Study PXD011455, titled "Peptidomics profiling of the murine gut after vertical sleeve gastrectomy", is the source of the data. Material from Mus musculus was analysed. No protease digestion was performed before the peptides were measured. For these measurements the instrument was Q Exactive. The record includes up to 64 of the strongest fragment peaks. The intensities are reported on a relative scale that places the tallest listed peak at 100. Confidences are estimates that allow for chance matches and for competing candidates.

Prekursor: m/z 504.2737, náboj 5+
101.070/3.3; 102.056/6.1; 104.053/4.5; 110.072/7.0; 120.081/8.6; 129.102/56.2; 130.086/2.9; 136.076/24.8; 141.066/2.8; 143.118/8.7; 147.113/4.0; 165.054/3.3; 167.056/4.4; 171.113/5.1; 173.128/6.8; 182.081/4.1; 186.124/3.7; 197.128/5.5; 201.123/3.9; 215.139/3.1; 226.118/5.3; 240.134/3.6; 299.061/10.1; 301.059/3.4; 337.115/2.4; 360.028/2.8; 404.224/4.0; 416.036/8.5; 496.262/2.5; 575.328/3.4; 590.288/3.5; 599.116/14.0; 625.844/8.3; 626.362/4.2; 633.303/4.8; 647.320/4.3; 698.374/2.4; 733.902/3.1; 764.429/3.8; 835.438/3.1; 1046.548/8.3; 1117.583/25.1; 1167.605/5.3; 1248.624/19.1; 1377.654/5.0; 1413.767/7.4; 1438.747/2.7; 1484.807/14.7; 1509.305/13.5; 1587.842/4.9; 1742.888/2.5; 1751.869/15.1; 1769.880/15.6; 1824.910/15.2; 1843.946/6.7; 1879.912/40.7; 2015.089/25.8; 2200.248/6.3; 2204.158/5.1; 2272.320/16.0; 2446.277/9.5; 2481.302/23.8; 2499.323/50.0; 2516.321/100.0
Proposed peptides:
1) ANKFEDKTVAYTEKKMTSGKIK: 0.90
Modifications: none
Precursor error: +0.5 ppm
Explained intensity: 24%
Bonds covered: 9 of 21
Source protein: Protein disulfide-isomerase A3 (Pdia3, P27773)
Position in protein: 212-233
Precursor neutral mass: 2516.332 Da
Order not fixed by the main ion series: N2-K3, F4-E5, D6-V9, E13-K15, M16-I21
Peak labels:
102.056: Imm-E
104.053: Imm-M
120.081: Imm-F
129.102: y1-H2O+
130.086: y1-NH3+
136.076: Imm-Y
147.113: y1+
575.328: y10++
590.288: b5+
625.844: y11++
698.374: y12-H2O++
733.902: y13-H2O++
764.429: y7+
1413.767: y12+
1484.807: y13+
2204.158: y19+
2446.277: y21+